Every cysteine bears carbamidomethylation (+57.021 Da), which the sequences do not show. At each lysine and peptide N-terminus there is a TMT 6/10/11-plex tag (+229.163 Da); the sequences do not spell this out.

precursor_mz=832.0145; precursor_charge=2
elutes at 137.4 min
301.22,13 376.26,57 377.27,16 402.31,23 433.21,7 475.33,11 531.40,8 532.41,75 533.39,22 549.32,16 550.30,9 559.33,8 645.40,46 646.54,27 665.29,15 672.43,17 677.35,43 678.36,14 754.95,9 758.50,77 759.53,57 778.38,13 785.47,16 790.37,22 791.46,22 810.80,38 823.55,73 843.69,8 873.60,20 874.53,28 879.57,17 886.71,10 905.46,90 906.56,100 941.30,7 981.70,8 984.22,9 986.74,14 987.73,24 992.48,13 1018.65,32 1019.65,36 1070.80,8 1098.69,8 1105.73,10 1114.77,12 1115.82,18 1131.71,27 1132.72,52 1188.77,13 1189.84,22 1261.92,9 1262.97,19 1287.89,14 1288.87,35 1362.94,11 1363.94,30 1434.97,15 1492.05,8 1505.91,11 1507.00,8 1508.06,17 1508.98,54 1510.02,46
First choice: ATFQLDILGVK (0.99)
Modified residues: only the fixed ones | Formula: C72[13C]8H133N15[15N]2O20 | Theoretical neutral mass: 1662.0122 Da | Error: +1.4 ppm | Matched intensity: 41% | Bond coverage: 10 of 10 | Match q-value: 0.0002 | Neutral mass: 1662.014 Da | Order taken from the database: none
Ions assigned: 376.26 -> y(1) | 475.33 -> y(2) | 532.41 -> y(3) | 645.40 -> y(4) | 758.50 -> y(5) | 873.60 -> y(6) | 986.74 -> y(7) | 1114.77 -> y(8) | 1362.94 -> y(10) | 301.22 -> b(1) | 402.31 -> b(2) | 549.32 -> b(3) | 677.35 -> b(4) | 790.37 -> b(5) | 905.46 -> b(6) | 1018.65 -> b(7) | 1131.71 -> b(8) | 1188.77 -> b(9) | 531.40 -> b(3)-H2O | 377.27 -> y(1)+i | 533.39 -> y(3)+i | 678.36 -> b(4)+i

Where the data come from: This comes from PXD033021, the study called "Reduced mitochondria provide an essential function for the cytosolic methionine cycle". Organism(s): Paratrimastix pyriformis. Cleaved with trypsin. Instrument: Orbitrap Fusion (fragmentation by CID). Low-resolution MS/MS; allow 0.5 m/z on fragment masses.